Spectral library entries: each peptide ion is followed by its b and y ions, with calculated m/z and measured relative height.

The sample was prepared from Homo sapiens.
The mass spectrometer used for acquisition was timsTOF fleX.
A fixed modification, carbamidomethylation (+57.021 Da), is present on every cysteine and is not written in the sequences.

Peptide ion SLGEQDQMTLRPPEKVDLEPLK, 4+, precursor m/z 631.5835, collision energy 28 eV
258.145 192 b3
357.250 392 y3
387.187 899 b4
486.292 423 y4
515.246 500 b5
584.335 676 y10++
599.376 307 y5
630.273 269 b6
630.306 315 b11++
632.861 999 y11++
710.912 546 y12++
714.403 622 y6
758.332 692 b7
767.454 653 y13++
813.472 584 y7
817.977 246 y14++
883.498 722 y15++
941.567 615 y8
947.527 692 y16++
1019.517 353 b18++
1069.070 599 y18++
1264.715 330 y11

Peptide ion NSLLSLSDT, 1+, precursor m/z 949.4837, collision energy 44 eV
315.166 999 b3
428.250 836 b4
435.209 445 y4
515.282 627 b5
522.241 954 y5
628.366 808 b6
635.325 645 y6
715.398 917 b7
748.409 381 y7
830.425 944 b8
835.441 581 y8

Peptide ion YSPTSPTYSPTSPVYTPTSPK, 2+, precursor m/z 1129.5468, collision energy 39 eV
630.346 974 y6
734.336 670 b7
897.399 734 b8
984.431 999 b9
1182.531 341 b11
1274.663 341 y12

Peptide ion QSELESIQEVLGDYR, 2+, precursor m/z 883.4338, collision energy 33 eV
216.098 699 b2
338.182 533 y2
453.209 366 y3
458.225 533 b4
510.231 924 y4
587.267 833 b5
623.315 333 y5
722.383 533 y6
787.383 999 b7
851.426 841 y7
915.442 375 b8
979.484 699 y8
1044.484 375 b9
1092.568 541 y9
1143.553 450 b10
1179.600 366 y10
1256.637 283 b11
1308.643 75 y11
1421.727 100 y12
1428.685 466 b13

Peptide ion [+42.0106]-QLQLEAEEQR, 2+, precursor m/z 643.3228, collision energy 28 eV
284.160 381 b2
303.178 758 y2
432.220 999 y3
561.263 512 y4
632.300 589 y5
654.346 290 b5
725.383 304 b6
761.342 357 y6
854.425 232 b7
1002.485 169 y8

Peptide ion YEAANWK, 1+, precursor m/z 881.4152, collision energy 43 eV
333.192 702 y2
364.150 515 b3
435.187 968 b4
518.272 983 y4
589.309 999 y5
735.310 656 b6

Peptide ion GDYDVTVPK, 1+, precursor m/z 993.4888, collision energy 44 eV
244.166 999 y2
444.282 562 y4
451.146 780 b4
550.214 780 b5
651.262 827 b6
750.330 578 b7
821.440 687 y7

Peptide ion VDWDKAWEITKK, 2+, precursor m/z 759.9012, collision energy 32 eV
489.340 677 y4
516.209 833 b4
875.499 855 y7
901.420 799 b7
1143.547 999 b9

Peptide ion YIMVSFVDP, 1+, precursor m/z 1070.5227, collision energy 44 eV
408.195 225 b3
477.234 619 y4
507.264 317 b4
564.266 556 y5
594.296 408 b5
663.335 289 y6
741.364 950 b6
794.375 415 y7
840.432 999 b7
955.459 204 b8

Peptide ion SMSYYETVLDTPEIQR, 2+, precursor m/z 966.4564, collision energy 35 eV
219.080 413 b2
306.112 702 b3
416.262 719 y3
469.175 636 b4
632.238 198 b5
642.357 694 y5
743.405 405 y6
761.281 578 b6
858.432 999 y7
862.329 297 b7
961.397 413 b8
971.516 454 y8
1070.584 322 y9
1074.481 355 b9
1171.632 380 y10
1189.508 537 b10
1290.556 719 b11
1300.674 239 y11
1463.738 198 y12
1516.651 248 b13

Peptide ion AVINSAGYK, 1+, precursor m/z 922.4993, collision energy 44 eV
367.198 999 y3
438.235 657 y4
556.309 731 b6
613.330 222 b7
639.310 453 y6
752.394 712 y7
776.394 564 b8

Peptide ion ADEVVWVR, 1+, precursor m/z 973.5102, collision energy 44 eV
415.182 252 b4
658.404 999 y5
700.330 384 b6
787.446 373 y6
799.398 384 b7

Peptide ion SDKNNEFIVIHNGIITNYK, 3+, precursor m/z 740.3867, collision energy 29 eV
424.219 934 y3
445.204 738 b4
525.267 672 y4
530.283 700 y9++
586.825 681 y10++
638.351 588 y5
649.330 878 b11++
706.352 607 b12++
734.863 999 b13++
751.435 654 y6
808.456 598 y7
835.358 654 b7
887.978 691 y15++
922.499 821 y8
955.492 495 b17++
1047.510 644 b9
1059.558 355 y9
1160.595 486 b10
1271.711 93 y11

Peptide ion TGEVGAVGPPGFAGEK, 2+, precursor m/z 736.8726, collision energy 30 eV
288.119 497 b3
333.177 52 y3
387.187 267 b4
404.214 291 y4
444.209 263 b5
515.246 427 b6
608.304 164 y6
614.314 427 b7
671.336 408 b8
802.409 999 y8
859.431 718 y9
865.441 155 b10
922.463 328 b11
958.499 305 y10
1029.536 94 y11
1069.531 197 b12
1086.558 56 y12